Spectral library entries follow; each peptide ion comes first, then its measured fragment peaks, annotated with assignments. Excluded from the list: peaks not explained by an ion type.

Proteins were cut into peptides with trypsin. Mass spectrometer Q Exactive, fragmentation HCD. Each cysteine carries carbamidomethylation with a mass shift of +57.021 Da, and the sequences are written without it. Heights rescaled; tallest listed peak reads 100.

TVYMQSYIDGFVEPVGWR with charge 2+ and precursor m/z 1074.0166
(173.128, 23%) a2;(175.119, 17%) y1;(201.123, 31%) b2;(216.096, 5%) QS internal;(260.106, 10%) MQ internal;
(267.116, 16%) YM-CO internal;(295.110, 16%) YM internal;(361.198, 5%) y2;(364.187, 41%) b3;(418.220, 17%) y3;
(423.170, 15%) YMQ internal;(433.207, 13%) IDGF internal;(477.219, 6%) b4-H2O;(495.225, 6%) b4;(517.288, 5%) y4;
(597.321, 10%) y5-NH3;(614.343, 100%) y5;(743.381, 40%) y6;(842.450, 24%) y7;(989.518, 13%) y8;
(1046.541, 78%) y9;(1161.572, 81%) y10;(1274.657, 43%) y11;(1437.711, 32%) y12;(1524.748, 55%) y13;
(1635.779, 12%) y14-NH3;(1652.807, 18%) y14
Estimated confidence: high

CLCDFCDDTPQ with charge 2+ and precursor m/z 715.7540
(101.071, 4%) Q immonium;(120.081, 7%) F immonium;(129.067, 1%) y1-H2O;(130.050, 6%) y1-NH3;(133.044, 7%) a1;
(147.077, 28%) y1;(171.113, 2%) TP-CO internal;(199.108, 1%) TP internal;(203.066, 1%) DD-CO internal;(226.119, 2%) y2-H2O;
(227.103, 7%) y2-NH3;(231.062, 2%) DD internal;(244.130, 100%) y2;(246.128, 14%) a2;(274.123, 7%) b2;
(276.066, 6%) CD internal;(308.107, 2%) FC internal;(345.178, 3%) y3;(389.148, 1%) LCD internal;(391.094, 2%) CDD internal;
(423.134, 5%) CDF internal;(434.154, 5%) b3;(442.196, 1%) y4-H2O;(538.163, 2%) DFCD internal;(549.178, 4%) b4;
(583.165, 2%) CDFC internal;(696.245, 2%) b5
Estimated confidence: high

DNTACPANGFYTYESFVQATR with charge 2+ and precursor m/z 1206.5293
(169.098, 7%) PA internal;(175.120, 17%) y1;(216.098, 7%) NT internal;(217.083, 15%) ES internal;(230.079, 17%) b2;
(276.168, 11%) y2;(283.142, 13%) PAN internal;(313.116, 44%) b3-H2O;(329.130, 13%) ACP internal;(331.125, 28%) b3;
(333.123, 7%) TAC internal;(340.163, 18%) PANG internal;(347.204, 19%) y3;(384.153, 58%) b4-H2O;(402.164, 35%) b4;
(443.172, 13%) CPAN internal;(475.264, 39%) y4;(487.235, 10%) PANGF internal;(544.188, 11%) b5-H2O;(545.173, 10%) b5-NH3;
(574.333, 27%) y5;(650.296, 8%) PANGFY internal;(721.401, 17%) y6;(808.432, 33%) y7;(877.414, 14%) y15²⁺;
(937.483, 30%) y8;(1100.541, 36%) y9;(1201.592, 65%) y10;(1364.657, 58%) y11;(1511.716, 21%) y12;
(1568.750, 40%) y13;(1682.797, 35%) y14;(1850.876, 76%) y16;(1851.882, 100%) y16 13C
Estimated confidence: high

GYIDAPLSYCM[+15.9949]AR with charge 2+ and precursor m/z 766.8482
(133.042, 3%) C(cam) immonium;(136.076, 49%) Y immonium;(175.120, 6%) y1;(193.098, 59%) a2;(221.093, 39%) b2;
(298.177, 4%) PLS internal;(300.157, 5%) IDA internal;(316.166, 3%) b3-H2O;(334.177, 7%) b3;(449.205, 8%) b4;
(489.223, 5%) y4-CH4SO;(492.247, 10%) a5;(507.232, 21%) y8²⁺;(520.245, 5%) b5;(553.225, 9%) y4;
(652.288, 8%) y5-CH4SO;(716.284, 9%) y5;(739.323, 18%) y6-CH4SO;(803.322, 29%) y6;(916.405, 11%) y7;
(949.459, 100%) y8-CH4SO;(1013.456, 65%) y8;(1020.495, 17%) y9-CH4SO;(1084.492, 10%) y9;(1135.528, 19%) y10-CH4SO;
(1199.521, 16%) y10
Estimated confidence: high